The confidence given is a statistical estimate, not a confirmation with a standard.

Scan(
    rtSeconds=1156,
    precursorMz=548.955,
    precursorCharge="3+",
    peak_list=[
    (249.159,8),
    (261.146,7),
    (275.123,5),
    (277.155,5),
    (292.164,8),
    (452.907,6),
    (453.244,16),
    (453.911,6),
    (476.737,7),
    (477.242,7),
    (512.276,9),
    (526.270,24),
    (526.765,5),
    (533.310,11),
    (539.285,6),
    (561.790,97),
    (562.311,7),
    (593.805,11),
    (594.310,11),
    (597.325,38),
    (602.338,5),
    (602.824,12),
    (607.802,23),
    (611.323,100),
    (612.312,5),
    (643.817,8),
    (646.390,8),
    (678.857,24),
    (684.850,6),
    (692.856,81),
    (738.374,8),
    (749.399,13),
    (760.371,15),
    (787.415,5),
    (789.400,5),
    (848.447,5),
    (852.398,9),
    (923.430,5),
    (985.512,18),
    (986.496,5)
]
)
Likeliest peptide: AVYKALSDHHVYLE
Posterior probability: 99%
Alternatives: n/a
Molecular formula: C76H113N19O22
Matched intensity: 54%
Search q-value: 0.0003
Observed mass: 1643.843 Da
Peak assignments:
- int(YL-CO), 249.159
- y2, 261.146
- int(YL), 277.155
- b5, 533.310
- b10^2, 561.790
- b11^2, 611.323
- b6, 646.390
- b12^2, 692.856
- b13^2, 749.399
- b8, 848.447
- b9, 985.512

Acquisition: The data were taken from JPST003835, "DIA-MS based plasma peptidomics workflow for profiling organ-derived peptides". Organism(s): Mus musculus. The sample: material: muscle; extract: endogenous peptide extract. Data were acquired on peptides that had not been treated with a protease. Tandem mass spectra were obtained on timsTOF HT.